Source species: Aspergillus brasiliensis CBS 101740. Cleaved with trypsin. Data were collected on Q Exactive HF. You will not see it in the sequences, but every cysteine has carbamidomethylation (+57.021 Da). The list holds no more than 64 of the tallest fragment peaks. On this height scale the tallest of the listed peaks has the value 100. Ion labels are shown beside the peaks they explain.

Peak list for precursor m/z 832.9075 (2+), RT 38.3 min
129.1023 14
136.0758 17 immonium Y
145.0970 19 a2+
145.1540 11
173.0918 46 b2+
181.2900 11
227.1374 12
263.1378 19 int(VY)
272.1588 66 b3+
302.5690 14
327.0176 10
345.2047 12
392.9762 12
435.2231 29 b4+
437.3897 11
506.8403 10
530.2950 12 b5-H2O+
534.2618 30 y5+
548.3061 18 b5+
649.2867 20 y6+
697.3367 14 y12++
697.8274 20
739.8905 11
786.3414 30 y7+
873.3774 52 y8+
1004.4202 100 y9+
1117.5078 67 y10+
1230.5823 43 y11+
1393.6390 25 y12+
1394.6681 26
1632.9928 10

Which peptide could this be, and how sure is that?
TAVYLIMSHDSSQGR (99%)

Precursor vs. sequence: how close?
Theoretical m/z = 832.9067, thus error = +1.0 ppm.

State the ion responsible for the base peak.
Peak at m/z 1004.4202, assigned y9+: the last 9 residues (MSHDSSQGR), charge 1+.